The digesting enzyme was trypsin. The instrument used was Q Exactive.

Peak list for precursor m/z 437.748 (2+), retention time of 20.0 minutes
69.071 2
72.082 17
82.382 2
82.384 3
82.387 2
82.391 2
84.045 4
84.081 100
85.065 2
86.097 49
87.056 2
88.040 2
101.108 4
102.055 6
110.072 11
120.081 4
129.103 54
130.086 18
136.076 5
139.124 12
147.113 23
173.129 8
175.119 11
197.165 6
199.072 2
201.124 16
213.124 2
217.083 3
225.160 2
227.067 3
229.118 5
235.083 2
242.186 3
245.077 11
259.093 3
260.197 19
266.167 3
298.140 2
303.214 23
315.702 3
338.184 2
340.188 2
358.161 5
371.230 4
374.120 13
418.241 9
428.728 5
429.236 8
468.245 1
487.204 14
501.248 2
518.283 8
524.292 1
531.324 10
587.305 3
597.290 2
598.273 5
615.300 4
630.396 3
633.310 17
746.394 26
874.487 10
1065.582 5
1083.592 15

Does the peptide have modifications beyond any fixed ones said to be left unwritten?
No.

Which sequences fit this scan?
KLDEEIK - high

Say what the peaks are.
84.081	immonium K-17
129.103	y(1)-18
86.097	immonium L/I
746.394	y(6)
147.113	y(1)
260.197	y(2)
130.086	y(1)-17
633.310	y(5)
487.204	internal-LDEE
374.120	internal-DEE
874.487	precursor
429.236	precursor-17^2+
518.283	y(4)
102.055	immonium E
598.273	b(5)-17
358.161	internal-LDE
615.300	b(5)
101.108	a(1)
84.045	immonium E-18
371.230	y(3)-18
242.186	b(2)
587.305	a(5)
88.040	immonium D
597.290	b(5)-18
225.160	b(2)-17
340.188	b(3)-17
468.245	b(4)-18

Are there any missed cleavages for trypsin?
1 altogether: after K1.

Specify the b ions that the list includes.
b2 and b5.

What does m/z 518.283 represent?
The peak at m/z 518.283 is the ion y(4), which here means the last 4 residues (EEIK), charge 1+.